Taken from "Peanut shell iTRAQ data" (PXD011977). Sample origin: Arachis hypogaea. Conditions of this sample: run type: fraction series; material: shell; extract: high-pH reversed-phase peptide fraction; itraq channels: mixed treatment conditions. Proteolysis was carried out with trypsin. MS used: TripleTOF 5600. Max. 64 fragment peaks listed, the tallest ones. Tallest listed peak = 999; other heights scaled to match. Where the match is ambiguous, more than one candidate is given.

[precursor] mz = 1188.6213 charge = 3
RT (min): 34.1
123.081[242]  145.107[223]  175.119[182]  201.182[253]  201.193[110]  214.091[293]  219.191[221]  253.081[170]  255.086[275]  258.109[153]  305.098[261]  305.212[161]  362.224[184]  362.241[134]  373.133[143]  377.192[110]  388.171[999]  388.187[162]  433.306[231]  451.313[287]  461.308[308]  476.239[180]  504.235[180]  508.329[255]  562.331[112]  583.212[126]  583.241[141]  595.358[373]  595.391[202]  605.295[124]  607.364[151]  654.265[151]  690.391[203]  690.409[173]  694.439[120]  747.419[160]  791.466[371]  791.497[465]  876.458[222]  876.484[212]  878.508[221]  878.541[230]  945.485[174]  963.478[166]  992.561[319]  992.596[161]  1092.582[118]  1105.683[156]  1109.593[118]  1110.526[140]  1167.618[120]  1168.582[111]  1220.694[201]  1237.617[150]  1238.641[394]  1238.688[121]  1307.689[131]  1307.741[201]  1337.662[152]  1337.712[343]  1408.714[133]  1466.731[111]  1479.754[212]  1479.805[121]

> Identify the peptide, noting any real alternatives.
(+304.21)-GVTQGESFGAVESVK(+304.21)ATSDINSPVSGK(+304.21)
P(correct): 0.99

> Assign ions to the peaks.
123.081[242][?]  145.107[223][?]  175.119[182][?]  201.182[253][?]  201.193[110][?]  214.091[293][?]  219.191[221][?]  253.081[170][?]  255.086[275][?]  258.109[153][?]  305.098[261][?]  305.212[161][whole tag]  362.224[184][?]  362.241[134][b1]  373.133[143][?]  377.192[110][?]  388.171[999][?]  388.187[162][?]  433.306[231][a2]  451.313[287][y1]  461.308[308][b2]  476.239[180][?]  504.235[180][?]  508.329[255][?]  562.331[112][?]  583.212[126][?]  583.241[141][?]  595.358[373][?]  595.391[202][?]  605.295[124][?]  607.364[151][?]  654.265[151][?]  690.391[203][?]  690.409[173][b4]  694.439[120][y4]  747.419[160][b5]  791.466[371][?]  791.497[465][y5]  876.458[222][?]  876.484[212][b6]  878.508[221][?]  878.541[230][y6]  945.485[174][b7-18]  963.478[166][?]  992.561[319][y7]  992.596[161][?]  1092.582[118][b8-18]  1105.683[156][?]  1109.593[118][?]  1110.526[140][?]  1167.618[120][b9]  1168.582[111][?]  1220.694[201][y9]  1237.617[150][?]  1238.641[394][b10]  1238.688[121][?]  1307.689[131][y10]  1307.741[201][?]  1337.662[152][?]  1337.712[343][b11]  1408.714[133][?]  1466.731[111][b12]  1479.754[212][?]  1479.805[121][y12]

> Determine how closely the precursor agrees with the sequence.
Computed m/z 1188.6488, giving -23.2 ppm error.

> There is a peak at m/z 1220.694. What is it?
The peak at m/z 1220.694 is the ion y9, which here means the last 9 residues (DINSPVSGK), charge 1+.

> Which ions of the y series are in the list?
y1, y4, y5, y6, y7, y9, y10 and y12.